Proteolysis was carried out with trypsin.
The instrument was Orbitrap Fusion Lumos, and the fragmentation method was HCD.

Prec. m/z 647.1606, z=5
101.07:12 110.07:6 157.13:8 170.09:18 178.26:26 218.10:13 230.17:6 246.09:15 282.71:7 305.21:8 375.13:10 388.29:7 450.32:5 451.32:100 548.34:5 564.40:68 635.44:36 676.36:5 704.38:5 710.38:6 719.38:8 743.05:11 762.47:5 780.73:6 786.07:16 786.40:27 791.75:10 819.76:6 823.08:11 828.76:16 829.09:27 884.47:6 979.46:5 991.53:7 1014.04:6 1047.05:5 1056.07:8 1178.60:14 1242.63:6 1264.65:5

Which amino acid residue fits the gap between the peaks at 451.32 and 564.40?
Spacing 113.08 -> leucine or isoleucine (L/I), residue mass 113.08.

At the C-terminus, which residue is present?
Lysine [K].

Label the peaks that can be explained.
451.32  y1
564.40  y2
282.71  y2 2+
635.44  y3
246.09  b2
375.13  b3
1264.65  b8
1014.04  b14 2+
676.36  b14 3+
719.38  b15 3+
743.05  b16 3+
1178.60  b17 2+
786.07  b17 3+
1242.63  b18 2+
828.76  b18 3+
218.10  a2
548.34  internal-K[TMTpro]D
762.47  internal-TIK[TMTpro]D
101.07  Q immonium
110.07  H immonium
305.21  cleaved tag
786.40  b17 3+ 13C
829.09  b18 3+ 13C

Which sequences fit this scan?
{"NMEQTIK[TMTpro]DLQHRLDEAEQIALK[TMTpro]": 0.99}

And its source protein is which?
Myosin-6 (Myh6, Q02566), residues 1787 to 1808 (not unique: other genes encoding it, 1).

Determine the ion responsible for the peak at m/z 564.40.
The peak at m/z 564.40 belongs to y2, i.e. the last 2 residues (LK), charge 1+.

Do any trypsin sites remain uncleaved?
2 (after K7 and R12).

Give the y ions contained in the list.
y1, y2 and y3.